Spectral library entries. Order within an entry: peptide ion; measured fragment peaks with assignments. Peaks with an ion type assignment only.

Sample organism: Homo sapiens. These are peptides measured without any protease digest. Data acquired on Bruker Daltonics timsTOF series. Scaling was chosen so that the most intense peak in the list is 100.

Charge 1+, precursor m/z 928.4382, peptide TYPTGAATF
1) peak 910.43 I=15 (parent-H2O)
2) peak 664.33 I=100 (y7)
3) peak 662.31 I=21 (b7)
4) peak 646.31 I=13 (y7-H2O)
5) peak 644.30 I=10 (b7-H2O)
6) peak 634.32 I=15 (a7)
7) peak 591.28 I=17 (b6)
8) peak 573.26 I=25 (b6-H2O)
9) peak 499.25 I=14 (internal PTGAAT)
10) peak 448.21 I=17 (y5-H2O)
11) peak 398.21 I=15 (internal PTGAA)
12) peak 362.16 I=9 (b3)
Est. probability: 99%

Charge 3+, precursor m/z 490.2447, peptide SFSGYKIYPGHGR
1) peak 1381.71 I=9 (y12)
2) peak 1234.62 I=100 (y11)
3) peak 1216.61 I=9 (y11-H2O)
4) peak 946.47 I=12 (b8)
5) peak 927.51 I=22 (y8)
6) peak 799.42 I=60 (y7)
7) peak 783.40 I=22 (b7)
8) peak 765.39 I=7 (b7-H2O)
9) peak 686.33 I=90 (y6)
10) peak 670.31 I=5 (b6)
11) peak 574.29 I=5 (y10^2+)
12) peak 568.30 I=2 (internal YKIY)
13) peak 542.22 I=5 (b5)
14) peak 523.27 I=89 (y5)
15) peak 514.23 I=7 (a5)
16) peak 436.21 I=4 (internal SGYK)
17) peak 426.21 I=13 (y4)
18) peak 349.18 I=5 (internal GYK)
19) peak 292.14 I=3 (internal PGH)
20) peak 262.13 I=3 (y5^2+)
21) peak 207.11 I=3 (a2)
Est. probability: 99%